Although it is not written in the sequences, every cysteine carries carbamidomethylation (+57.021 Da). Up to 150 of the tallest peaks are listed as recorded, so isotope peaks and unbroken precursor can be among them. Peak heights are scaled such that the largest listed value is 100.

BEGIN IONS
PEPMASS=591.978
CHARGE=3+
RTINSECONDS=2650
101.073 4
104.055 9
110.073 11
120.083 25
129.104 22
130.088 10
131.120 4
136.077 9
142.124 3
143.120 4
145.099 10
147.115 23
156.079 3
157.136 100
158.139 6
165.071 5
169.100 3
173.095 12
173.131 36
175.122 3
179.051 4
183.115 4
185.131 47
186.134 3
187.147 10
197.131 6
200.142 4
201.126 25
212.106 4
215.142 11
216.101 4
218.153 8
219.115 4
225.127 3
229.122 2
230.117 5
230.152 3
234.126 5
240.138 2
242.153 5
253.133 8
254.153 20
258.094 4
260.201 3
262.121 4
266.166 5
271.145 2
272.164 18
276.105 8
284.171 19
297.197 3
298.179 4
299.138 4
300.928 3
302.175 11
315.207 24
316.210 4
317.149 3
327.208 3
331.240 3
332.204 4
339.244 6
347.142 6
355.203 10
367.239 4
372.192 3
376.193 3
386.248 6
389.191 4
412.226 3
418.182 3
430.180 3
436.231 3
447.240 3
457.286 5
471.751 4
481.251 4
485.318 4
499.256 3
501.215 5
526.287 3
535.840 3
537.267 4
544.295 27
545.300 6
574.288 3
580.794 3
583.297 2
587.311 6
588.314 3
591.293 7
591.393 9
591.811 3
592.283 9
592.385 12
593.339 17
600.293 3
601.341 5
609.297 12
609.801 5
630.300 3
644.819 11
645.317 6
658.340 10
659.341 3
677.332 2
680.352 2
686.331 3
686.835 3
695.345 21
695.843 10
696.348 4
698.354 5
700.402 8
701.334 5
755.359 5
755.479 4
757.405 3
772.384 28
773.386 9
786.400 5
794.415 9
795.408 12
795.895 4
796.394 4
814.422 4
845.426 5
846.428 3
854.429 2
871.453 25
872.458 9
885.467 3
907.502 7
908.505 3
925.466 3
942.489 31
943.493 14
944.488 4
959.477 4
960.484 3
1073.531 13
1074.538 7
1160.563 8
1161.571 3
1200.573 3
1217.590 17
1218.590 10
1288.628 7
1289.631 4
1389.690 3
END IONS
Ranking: {"ALSLTAGSMAVNNPYHK": "99%"}
Elemental formula: C77H124N22O24S | Intensity explained: 68% | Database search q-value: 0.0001 | Species: Carnobacterium maltaromaticum | Measured neutral mass: 1772.912 Da | Residues the ladder does not order: A1-L2, Y15-H16
Peaks accounted for: y1 147.115, y3 447.240, y4 544.295, y5 658.340, y6 772.384, y7 871.453, y7^2 436.231, y8 942.489, y8^2 471.751, y9 1073.531, y9^2 537.267, y10 1160.563, y10^2 580.794, y11 1217.590, y11^2 609.297, y12 1288.628, y12^2 644.819, y13 1389.690, y13^2 695.345, y15^2 795.408, b2 185.131, b3 272.164, y1-18 129.104, y1-17 130.088, y2-18 266.166, y4-18 526.287, y6-17 755.359, y7-17 854.429, y8-17 925.466, y11-17 1200.573, y11-18^2 600.293, y13-18^2 686.331, y15-18^2 786.400, b3-18 254.153, b4-18 367.239, b9-18 814.422, b10-18 885.467, a2 157.136, int(TA-28) 145.099, int(TA) 173.095, int(LS-28) 173.131, int(LS-18) 183.115, int(LT-28) 187.147, int(LT-18) 197.131, int(LS) 201.126, int(NP) 212.106, int(LT) 215.142, int(AGS) 216.101, int(TAG) 230.117, int(GSM-18) 258.094, int(GSM) 276.105, int(SLT) 302.175, int(TAGS) 317.149, int(AGSM) 347.142, int(SMAV) 389.191, Imm-M 104.055, Imm-H 110.073, Imm-Y 136.077, a2 iso1 158.139, b2 iso1 186.134, y4 iso1 545.300, y11^2 iso1 609.801, y12^2 iso1 645.317, y5 iso1 659.341, y13-18^2 iso1 686.835, y13^2 iso1 695.843, y13^2 iso2 696.348, y6 iso1 773.386, y7 iso1 872.458, y8 iso1 943.493, y8 iso2 944.488, y9 iso1 1074.538, y10 iso1 1161.571, y11 iso1 1218.590, y12 iso1 1289.631

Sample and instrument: Proteolytic enzyme: trypsin. MS2 spectra: HCD, acquired on Q Exactive HF-X.